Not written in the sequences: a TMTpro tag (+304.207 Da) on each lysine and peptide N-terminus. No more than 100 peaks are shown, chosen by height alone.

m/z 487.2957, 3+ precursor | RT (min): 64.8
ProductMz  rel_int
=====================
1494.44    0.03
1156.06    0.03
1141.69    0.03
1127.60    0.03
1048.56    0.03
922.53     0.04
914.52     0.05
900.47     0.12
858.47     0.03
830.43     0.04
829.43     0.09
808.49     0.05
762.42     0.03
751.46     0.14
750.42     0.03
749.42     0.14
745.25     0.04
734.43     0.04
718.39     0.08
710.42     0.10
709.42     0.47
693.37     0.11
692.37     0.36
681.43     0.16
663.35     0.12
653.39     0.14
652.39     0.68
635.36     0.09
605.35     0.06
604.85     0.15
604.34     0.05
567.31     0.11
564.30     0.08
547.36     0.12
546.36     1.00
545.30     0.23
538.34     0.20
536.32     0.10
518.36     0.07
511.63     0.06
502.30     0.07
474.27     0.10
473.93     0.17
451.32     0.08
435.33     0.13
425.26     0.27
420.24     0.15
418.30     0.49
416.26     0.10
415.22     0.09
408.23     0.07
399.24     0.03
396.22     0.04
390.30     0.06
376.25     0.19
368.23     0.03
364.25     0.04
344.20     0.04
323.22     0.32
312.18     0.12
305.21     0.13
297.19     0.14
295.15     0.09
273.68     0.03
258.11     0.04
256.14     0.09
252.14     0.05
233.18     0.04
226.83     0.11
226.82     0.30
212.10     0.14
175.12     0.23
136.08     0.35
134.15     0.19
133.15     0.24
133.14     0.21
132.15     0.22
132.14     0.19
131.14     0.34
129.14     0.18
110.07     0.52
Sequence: LQYVNIIHR
Confidence in the match: firm, 99%
Modifications: only the fixed ones
Error: +1.4 ppm
Cleavages seen: 8 of 8
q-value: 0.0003
Precursor neutral mass: 1458.865 Da
Stretches of unproven order: none
What each peak is: 546.36 b2+, 652.39 y5+, 110.07 imm(H), 418.30 b1+, 709.42 b3+, 136.08 imm(Y), 131.14 reporter ion, 425.26 y3+, 133.15 reporter ion, 175.12 y1+, 132.15 reporter ion, 133.14 reporter ion, 538.34 y4+, 132.14 reporter ion, 134.15 reporter ion, 129.14 reporter ion, 681.43 a3+, 653.39 y5+ iso1, 751.46 y6+, 305.21 cleaved tag, 312.18 y2+, 547.36 b2+ iso1, 710.42 b3+ iso1, 295.15 y2-NH3+, 635.36 y5-NH3+, 518.36 a2+, 408.23 y3-NH3+, 390.30 a1+, 808.49 b4+, 914.52 y7+, 922.53 b5+, 734.43 y6-NH3+

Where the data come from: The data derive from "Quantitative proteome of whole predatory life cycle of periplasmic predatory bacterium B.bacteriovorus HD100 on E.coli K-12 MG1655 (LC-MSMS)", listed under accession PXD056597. The sample comes from Bdellovibrio bacteriovorus HD100. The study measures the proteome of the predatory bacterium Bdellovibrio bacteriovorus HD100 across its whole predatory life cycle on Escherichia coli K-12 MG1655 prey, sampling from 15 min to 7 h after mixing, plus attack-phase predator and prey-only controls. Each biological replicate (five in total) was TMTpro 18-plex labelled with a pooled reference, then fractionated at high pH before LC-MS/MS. The sample was digested using trypsin. Instrument | Orbitrap Fusion Lumos.